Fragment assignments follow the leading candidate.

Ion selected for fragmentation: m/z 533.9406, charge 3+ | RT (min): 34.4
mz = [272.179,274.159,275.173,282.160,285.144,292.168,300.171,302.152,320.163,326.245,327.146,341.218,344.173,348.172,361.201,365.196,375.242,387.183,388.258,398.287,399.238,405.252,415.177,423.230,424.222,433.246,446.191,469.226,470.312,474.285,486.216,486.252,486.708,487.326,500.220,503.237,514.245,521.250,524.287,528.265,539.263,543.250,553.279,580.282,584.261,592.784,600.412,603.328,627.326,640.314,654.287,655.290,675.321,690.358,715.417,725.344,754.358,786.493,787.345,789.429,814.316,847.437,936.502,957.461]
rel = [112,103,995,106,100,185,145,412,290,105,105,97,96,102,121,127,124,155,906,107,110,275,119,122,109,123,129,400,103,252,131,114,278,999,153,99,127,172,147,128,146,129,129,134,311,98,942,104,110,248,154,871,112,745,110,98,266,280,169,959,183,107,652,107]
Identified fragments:
| m/z | ion |
|---|---|
| 275.173 | y3 |
| 326.245 | internal-LVI |
| 341.218 | internal-VIAG |
| 388.258 | y4 |
| 399.238 | internal-WLV |
| 446.191 | internal-SKDD |
| 487.326 | y5 |
| 521.250 | b5-H2O |
| 528.265 | precursor-NH3+++ |
| 539.263 | b5 |
| 580.282 | y10-NH3++ |
| 600.412 | y6 |
| 654.287 | b6 |
| 786.493 | y7 |
| 814.316 | b7 |
Potential peptides:
- HASKDDC(cam)WLVIAGK	0.99
Modified residues: carbamidomethylation on C7; Matched intensity: 35%; Cleavages seen: 7 of 13; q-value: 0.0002; Protein: Predicted protein (F2CW94); Taxon: Hordeum vulgare; Precursor neutral mass: 1598.800 Da

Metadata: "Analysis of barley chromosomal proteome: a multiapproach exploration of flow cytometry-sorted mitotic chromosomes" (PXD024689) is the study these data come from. Species of origin: Hordeum vulgare. Recorded for this sample: strain: Morex. Digestion: trypsin. The spectra were recorded on maXis.